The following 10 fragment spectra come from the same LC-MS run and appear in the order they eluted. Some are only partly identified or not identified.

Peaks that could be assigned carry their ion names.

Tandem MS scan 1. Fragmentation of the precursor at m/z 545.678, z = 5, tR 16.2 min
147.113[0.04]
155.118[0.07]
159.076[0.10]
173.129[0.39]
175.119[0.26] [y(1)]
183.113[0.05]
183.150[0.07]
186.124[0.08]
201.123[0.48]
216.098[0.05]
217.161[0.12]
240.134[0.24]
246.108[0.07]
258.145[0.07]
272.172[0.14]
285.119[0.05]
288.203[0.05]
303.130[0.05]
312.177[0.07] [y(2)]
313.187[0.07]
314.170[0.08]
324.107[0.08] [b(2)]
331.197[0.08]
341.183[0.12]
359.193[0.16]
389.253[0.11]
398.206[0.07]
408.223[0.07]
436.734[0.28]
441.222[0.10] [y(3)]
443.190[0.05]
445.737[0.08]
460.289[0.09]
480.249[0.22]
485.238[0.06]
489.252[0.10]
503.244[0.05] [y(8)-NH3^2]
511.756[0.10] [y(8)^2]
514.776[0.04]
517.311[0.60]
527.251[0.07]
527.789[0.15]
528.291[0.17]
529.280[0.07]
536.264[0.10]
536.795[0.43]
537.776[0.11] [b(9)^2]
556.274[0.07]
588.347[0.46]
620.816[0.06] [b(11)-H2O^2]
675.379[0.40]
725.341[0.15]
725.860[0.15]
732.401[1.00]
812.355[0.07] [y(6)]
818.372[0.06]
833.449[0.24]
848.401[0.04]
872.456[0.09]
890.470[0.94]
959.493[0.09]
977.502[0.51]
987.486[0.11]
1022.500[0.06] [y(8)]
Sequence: RS[Phospho]PVSTRPLPSTSQKPIENQEHR
Reliability: 65%
Competing matches: none of these (35%)

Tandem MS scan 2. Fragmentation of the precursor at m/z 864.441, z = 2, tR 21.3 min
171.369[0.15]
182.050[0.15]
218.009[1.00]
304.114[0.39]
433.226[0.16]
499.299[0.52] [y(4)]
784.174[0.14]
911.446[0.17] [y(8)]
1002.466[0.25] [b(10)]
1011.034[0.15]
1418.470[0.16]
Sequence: RATSSALEGEPEPQVR picked at isotope +1
Reliability: 60%
Competing matches: none of these (40%)

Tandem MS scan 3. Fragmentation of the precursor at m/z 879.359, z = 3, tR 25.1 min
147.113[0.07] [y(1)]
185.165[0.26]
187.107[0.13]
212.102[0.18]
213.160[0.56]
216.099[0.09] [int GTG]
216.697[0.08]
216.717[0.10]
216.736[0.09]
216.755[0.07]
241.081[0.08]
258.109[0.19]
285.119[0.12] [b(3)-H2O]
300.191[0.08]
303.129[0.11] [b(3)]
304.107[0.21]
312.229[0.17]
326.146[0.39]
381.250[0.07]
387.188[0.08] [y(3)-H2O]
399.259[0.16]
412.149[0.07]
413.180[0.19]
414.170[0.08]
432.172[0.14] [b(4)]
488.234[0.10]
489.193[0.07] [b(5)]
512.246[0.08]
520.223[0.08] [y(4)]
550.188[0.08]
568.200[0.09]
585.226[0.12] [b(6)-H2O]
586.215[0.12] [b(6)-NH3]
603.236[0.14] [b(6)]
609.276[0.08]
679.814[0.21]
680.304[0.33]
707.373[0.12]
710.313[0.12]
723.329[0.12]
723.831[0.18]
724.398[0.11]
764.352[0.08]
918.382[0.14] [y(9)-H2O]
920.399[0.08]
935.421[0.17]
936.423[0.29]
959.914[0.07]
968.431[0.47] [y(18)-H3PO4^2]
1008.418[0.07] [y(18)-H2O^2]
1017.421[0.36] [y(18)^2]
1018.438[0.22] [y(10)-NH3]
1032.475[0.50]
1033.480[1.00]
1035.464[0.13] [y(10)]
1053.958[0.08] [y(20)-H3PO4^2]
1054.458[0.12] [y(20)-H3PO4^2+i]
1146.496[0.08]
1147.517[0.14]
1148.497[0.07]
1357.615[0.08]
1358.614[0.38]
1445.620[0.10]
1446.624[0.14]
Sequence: SSQEGNPPLEEES[Phospho]HVGTGNSDEEK
Reliability: 45%
Competing matches: SSQEGNPPLEEESHVGT[Phospho]GNSDEEK (30%); SSQEGNPPLEEESHVGTGNS[Phospho]DEEK (10%); none of these (15%)
From protein: Secretogranin-1 (CHGB, P23389)

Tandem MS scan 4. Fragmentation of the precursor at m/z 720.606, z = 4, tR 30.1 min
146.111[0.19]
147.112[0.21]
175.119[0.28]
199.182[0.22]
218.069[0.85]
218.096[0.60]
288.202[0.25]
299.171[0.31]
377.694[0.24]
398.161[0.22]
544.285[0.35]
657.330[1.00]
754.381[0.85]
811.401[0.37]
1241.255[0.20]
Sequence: unassigned

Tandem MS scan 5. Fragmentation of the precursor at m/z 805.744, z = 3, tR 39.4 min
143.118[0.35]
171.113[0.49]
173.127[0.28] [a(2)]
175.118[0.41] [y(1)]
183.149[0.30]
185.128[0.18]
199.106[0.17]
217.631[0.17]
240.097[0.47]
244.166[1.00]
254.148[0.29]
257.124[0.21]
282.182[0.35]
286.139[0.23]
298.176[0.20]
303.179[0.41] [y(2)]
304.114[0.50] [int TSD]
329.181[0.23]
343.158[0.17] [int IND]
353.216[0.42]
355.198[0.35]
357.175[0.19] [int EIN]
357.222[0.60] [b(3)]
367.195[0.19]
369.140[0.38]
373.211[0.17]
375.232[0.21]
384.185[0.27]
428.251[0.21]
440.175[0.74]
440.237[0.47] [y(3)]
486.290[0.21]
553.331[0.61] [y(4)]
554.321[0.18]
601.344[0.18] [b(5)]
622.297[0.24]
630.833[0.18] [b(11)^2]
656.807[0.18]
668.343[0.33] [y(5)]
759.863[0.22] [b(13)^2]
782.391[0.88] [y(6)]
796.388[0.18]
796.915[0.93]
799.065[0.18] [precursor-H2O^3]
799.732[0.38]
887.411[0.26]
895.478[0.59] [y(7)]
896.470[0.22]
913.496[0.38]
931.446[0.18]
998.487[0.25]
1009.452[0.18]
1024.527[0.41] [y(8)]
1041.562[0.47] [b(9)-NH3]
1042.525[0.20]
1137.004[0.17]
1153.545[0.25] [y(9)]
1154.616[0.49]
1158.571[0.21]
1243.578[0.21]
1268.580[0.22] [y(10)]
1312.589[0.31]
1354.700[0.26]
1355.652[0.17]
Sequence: SIRPFKVETSDEEINDLHQR picked at isotope +2
Reliability: 99%
Cleavages seen: 12 of 19 | From protein: Epoxide hydrolase 1 (EPHX1, A0A3Q1M9R4)

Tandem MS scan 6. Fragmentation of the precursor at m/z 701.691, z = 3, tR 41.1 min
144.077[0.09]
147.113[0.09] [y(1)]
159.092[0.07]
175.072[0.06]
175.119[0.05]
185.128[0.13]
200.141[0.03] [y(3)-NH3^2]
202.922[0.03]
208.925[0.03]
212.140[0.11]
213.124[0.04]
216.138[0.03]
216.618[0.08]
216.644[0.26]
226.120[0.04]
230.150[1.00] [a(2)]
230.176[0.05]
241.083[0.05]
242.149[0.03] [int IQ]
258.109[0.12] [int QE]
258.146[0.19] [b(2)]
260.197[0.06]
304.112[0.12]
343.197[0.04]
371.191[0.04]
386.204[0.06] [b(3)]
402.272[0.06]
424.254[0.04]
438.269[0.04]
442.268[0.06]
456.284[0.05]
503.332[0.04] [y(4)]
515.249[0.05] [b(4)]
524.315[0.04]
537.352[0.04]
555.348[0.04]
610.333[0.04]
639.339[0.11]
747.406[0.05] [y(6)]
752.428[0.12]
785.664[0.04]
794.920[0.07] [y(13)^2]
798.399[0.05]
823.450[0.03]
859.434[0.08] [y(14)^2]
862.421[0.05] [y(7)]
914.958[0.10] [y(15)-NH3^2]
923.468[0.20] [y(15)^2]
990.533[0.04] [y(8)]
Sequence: [Carbamidomethyl]-SIQEIQELDKDDESLRK
Reliability: 70%
Competing matches: none of these (30%)

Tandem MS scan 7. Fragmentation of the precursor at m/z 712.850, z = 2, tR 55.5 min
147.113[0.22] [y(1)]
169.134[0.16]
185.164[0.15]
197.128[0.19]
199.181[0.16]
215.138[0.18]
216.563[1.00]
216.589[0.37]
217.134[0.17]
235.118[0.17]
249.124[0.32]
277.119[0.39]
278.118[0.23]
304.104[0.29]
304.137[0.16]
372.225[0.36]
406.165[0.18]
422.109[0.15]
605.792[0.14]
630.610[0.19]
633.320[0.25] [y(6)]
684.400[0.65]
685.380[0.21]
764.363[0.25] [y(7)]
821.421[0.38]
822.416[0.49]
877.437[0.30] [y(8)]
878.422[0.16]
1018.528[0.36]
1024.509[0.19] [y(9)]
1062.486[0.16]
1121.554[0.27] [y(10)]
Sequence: TSNPFLMAAQESK picked at isotope +1
Reliability: 99%
Cleavages seen: 6 of 12 | From protein: Reticulon (RTN4, F1N405)

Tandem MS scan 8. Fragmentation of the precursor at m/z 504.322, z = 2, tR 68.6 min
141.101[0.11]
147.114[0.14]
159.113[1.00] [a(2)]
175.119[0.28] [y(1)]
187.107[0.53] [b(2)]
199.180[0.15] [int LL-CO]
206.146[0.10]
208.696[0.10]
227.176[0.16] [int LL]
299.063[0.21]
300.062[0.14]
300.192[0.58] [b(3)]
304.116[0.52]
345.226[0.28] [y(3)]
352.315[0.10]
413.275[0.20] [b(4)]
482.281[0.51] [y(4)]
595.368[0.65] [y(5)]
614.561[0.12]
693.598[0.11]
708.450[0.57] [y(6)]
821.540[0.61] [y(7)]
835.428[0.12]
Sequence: SVLLLHGIR
Reliability: 99%
Cleavages seen: 6 of 8 | From protein: Putative protein-lysine deacylase ABHD14B (ABHD14B, A7YY28)

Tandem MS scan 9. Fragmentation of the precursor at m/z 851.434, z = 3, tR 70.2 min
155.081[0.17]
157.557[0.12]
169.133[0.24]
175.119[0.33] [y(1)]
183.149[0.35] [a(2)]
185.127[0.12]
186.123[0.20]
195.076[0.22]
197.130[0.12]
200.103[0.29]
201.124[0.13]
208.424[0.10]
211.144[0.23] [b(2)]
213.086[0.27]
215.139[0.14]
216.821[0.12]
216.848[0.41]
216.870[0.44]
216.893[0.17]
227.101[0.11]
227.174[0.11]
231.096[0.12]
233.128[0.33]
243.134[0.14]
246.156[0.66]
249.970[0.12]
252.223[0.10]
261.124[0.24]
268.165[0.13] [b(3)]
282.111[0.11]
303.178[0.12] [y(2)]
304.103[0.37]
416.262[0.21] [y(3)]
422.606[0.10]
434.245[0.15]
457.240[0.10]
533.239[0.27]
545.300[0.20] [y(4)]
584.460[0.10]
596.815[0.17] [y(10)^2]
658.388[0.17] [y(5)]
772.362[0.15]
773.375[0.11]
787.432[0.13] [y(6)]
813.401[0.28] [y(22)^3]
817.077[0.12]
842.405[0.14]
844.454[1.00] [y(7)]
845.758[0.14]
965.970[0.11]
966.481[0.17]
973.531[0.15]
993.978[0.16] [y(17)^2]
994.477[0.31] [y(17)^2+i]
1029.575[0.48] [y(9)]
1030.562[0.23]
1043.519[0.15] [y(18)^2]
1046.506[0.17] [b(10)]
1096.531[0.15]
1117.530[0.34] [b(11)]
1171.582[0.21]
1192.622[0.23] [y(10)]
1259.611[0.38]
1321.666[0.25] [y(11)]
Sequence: LPGPTVC[Carbamidomethyl]ASYALEYGKGELEIQR picked at isotope +1
Reliability: 99%
Cleavages seen: 17 of 22 | From protein: Adenine phosphoribosyltransferase (APRT, Q56JW4)

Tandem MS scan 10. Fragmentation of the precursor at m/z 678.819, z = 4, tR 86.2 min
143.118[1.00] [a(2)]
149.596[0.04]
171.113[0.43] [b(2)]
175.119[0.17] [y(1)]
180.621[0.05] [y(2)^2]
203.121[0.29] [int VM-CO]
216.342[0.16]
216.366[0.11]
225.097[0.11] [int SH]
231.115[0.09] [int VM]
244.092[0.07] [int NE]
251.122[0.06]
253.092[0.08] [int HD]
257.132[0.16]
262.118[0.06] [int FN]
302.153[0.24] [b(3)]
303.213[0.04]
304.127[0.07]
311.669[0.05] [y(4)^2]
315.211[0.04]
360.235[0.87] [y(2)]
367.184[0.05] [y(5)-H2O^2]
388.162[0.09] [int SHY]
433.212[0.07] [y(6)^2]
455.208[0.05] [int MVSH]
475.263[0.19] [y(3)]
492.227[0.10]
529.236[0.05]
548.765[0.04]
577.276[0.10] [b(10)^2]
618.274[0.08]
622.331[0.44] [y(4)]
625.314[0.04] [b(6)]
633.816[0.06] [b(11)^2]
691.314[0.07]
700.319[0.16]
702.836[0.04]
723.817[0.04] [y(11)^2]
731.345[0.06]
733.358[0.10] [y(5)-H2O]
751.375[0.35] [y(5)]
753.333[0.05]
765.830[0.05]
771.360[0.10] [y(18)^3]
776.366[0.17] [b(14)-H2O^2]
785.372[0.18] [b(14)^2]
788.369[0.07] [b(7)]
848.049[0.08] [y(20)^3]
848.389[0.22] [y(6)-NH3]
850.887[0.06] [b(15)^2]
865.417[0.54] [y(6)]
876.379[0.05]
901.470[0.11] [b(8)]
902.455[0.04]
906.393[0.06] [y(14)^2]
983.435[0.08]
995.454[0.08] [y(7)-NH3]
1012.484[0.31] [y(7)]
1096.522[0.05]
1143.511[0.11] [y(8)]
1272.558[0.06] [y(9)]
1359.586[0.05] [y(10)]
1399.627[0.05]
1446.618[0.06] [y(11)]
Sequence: AVMVSHYIHDLSSEMFNEFDK[Carbamidomethyl]R
Reliability: 90%
Cleavages seen: 18 of 21

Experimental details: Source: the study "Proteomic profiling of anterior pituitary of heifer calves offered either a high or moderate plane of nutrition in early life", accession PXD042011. The analysed material came from Bos taurus. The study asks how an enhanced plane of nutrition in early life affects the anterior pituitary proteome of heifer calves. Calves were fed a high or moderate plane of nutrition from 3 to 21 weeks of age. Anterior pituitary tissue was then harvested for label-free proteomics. Frozen pituitary tissue was bead-homogenised and the protein extracted, then digested with the PreOmics iST kit. Label-free LC-MS/MS used an M-Class UPLC coupled to a Q Exactive HF-X in random order. Proteins were quantified with MaxQuant. Digest: trypsin. Which fragmentation method? HCD.